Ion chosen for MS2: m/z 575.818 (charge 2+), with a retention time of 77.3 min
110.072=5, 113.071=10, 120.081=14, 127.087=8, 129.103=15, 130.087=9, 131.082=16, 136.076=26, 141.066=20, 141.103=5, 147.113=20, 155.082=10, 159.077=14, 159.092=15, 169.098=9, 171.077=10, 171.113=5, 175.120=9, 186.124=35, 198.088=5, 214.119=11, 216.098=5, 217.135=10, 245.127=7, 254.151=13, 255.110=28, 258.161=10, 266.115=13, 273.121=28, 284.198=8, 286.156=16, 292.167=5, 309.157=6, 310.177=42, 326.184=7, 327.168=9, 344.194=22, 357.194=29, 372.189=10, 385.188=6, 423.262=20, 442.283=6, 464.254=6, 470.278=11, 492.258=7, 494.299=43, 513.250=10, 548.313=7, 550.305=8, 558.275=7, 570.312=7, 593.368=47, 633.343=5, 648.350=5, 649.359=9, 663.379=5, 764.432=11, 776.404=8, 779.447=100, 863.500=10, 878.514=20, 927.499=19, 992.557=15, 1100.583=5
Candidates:
1. GTNVWVALYK (99%)
Molecular formula: C55H83N13O14; Calculated monoisotopic mass: 1149.6182 Da; Bond coverage: 8 of 9; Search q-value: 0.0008; Source protein: Collagen alpha-2(VIII) chain (COL8A2, P25067); Stretches of unproven order: G1-T2
Fragment annotation:
  147.113 y1
  310.177 y2
  423.262 y3
  494.299 y4
  593.368 y5
  779.447 y6
  878.514 y7
  992.557 y8
  159.077 b2
  273.121 b3
  372.189 b4
  558.275 b5
  129.103 y1-H2O
  130.087 y1-NH3
  292.167 y2-H2O
  141.066 b2-H2O
  255.110 b3-H2O
  131.082 a2
  245.127 a3
  344.194 a4
  171.113 VA internal
  186.124 NV-CO internal
  198.088 TN-H2O internal
  214.119 NV internal
  216.098 TN internal
  258.161 VW-CO internal
  284.198 VAL internal
  286.156 VW internal
  357.194 WVA internal
  470.278 WVAL internal
  136.076 immonium Y
  159.092 immonium W

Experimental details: The material is from Homo sapiens. Experimental condition: material: decellularized lung tissue. Digestion protease: trypsin. Setup: Orbitrap Fusion Lumos, HCD.